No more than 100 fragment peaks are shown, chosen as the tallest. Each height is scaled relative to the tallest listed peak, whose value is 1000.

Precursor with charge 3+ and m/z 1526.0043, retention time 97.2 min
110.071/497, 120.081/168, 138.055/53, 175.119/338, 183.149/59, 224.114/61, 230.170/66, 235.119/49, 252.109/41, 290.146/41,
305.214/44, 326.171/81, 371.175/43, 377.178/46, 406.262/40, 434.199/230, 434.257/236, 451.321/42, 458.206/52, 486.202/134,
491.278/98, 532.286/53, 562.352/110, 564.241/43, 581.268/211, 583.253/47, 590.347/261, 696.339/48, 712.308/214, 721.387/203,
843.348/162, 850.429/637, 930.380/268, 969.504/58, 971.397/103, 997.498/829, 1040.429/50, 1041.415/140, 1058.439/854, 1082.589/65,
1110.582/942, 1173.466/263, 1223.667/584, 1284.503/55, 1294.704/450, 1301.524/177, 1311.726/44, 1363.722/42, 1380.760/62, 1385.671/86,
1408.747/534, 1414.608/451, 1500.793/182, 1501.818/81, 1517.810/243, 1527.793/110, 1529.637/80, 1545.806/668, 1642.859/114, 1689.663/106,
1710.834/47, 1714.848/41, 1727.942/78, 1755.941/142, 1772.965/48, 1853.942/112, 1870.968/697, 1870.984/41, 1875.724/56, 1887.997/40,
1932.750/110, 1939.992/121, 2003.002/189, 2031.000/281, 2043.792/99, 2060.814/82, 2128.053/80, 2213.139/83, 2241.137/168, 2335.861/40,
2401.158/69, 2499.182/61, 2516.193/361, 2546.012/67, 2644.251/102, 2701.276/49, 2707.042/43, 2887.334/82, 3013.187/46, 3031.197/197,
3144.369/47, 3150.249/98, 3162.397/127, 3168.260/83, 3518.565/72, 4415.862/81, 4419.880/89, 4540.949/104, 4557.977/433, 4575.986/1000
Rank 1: (tmtpro)-EGVMEFLLANHPLDC(cam)PIC(cam)DQGGEC(cam)DLQDQSMMFGSDR
Assignment confidence: confident, 99%
Alternative assignments: none
PTMs: a TMTpro tag on the N-terminus, carbamidomethylation on C15, carbamidomethylation on C18 and carbamidomethylation on C24 | Calculated monoisotopic mass: 4574.9904 Da | Mass error: +0.1 ppm | Bond coverage: 35 of 36 | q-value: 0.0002 | From protein: NADH-ubiquinone oxidoreductase 75 kDa subunit, mitochondrial (Ndufs1, Q66HF1) | Measured neutral mass: 4574.991 Da | Residues whose order the peaks leave open: G22-E23
Peak assignments:
m/z 4575.986: prec
m/z 1110.582: b7
m/z 1058.439: y9
m/z 997.498: b6
m/z 1870.968: b14
m/z 1545.806: b11
m/z 850.429: b5
m/z 1223.667: b8
m/z 1408.747: b10
m/z 110.071: imm H
m/z 1414.608: y12
m/z 1294.704: b9
m/z 2516.193: b19
m/z 175.119: y1
m/z 2031.000: b15
m/z 930.380: y8
m/z 1173.466: y10
m/z 590.347: b3
m/z 1517.810: a11
m/z 434.257: b1
m/z 434.199: y4
m/z 712.308: y6
m/z 581.268: y5
m/z 721.387: b4
m/z 3031.197: y26
m/z 2003.002: a15
m/z 1301.524: y11
m/z 120.081: imm F
m/z 2241.137: b17
m/z 843.348: y7
m/z 1755.941: b13
m/z 1041.415: y9-NH3
m/z 486.202: int PLDC(cam)
m/z 3162.397: b25
m/z 1642.859: b12
m/z 1853.942: b14-NH3
m/z 1527.793: b11-H2O
m/z 1932.750: y17
m/z 562.352: a3
m/z 1689.663: y14
m/z 2644.251: b20
m/z 2043.792: y18-NH3
m/z 3150.249: y27-H2O
m/z 491.278: b2
m/z 2213.139: a17
m/z 3168.260: y27
m/z 2887.334: b23
m/z 2060.814: y18
m/z 326.171: int PLD
m/z 1529.637: y13
m/z 2128.053: b16
m/z 1727.942: a13
m/z 3518.565: b28
m/z 2401.158: b18
m/z 2546.012: y22
m/z 1082.589: a7
m/z 224.114: int NH-CO
m/z 2499.182: b19-NH3
m/z 969.504: a6
m/z 1875.724: y16
m/z 1284.503: y11-NH3
m/z 1040.429: y9-H2O
m/z 235.119: int HP
m/z 2701.276: b21
m/z 696.339: int PLDC(cam)PI
m/z 583.253: int PLDC(cam)P
m/z 3144.369: b25-H2O
m/z 3013.187: y26-H2O
m/z 377.178: y3
m/z 305.214: intact tag
m/z 564.241: y5-NH3
m/z 371.175: int C(cam)PI
m/z 252.109: int NH
m/z 290.146: y2
m/z 2335.861: y20
m/z 406.262: a1

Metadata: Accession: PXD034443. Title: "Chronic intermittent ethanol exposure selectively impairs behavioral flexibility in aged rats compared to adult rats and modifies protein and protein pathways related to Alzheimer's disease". This sample is of Rattus norvegicus origin. Conditions of this sample: material: hippocampus; time: young adult (8 weeks old at start); tmt mix: ethanol gavage and water gavage rats; fraction: 23. For digestion, trypsin was used. What were the spectra measured on? Q Exactive HF.